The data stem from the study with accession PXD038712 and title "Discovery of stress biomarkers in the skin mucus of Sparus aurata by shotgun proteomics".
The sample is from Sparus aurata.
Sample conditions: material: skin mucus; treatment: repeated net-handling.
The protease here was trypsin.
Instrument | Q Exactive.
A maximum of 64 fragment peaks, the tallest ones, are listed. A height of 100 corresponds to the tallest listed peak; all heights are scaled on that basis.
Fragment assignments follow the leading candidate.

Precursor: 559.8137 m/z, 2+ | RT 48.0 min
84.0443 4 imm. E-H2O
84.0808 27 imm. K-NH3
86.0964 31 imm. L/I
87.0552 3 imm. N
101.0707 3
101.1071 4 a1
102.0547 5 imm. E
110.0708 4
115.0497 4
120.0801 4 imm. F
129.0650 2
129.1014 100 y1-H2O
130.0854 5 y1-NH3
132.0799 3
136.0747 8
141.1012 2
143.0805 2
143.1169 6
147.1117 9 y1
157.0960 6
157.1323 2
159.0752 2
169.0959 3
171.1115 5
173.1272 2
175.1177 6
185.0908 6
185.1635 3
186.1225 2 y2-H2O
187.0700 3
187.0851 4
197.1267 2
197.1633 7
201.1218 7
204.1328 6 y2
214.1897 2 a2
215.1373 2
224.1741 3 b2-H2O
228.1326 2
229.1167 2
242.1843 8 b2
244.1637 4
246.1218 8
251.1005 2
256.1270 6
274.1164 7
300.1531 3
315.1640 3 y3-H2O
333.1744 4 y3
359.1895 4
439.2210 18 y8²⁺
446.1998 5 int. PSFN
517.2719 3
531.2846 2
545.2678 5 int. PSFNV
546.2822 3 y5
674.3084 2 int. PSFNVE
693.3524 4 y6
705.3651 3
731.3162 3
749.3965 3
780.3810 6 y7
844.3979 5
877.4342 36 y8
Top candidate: KIPSFNVEGK
Conf.: 0.99
Mods: none
Monoisotopic mass: 1117.6132 Da
Intensity explained: 66%
Bond coverage: 7 of 9
Order not fixed by the main ion series: K1-I2, N6-V7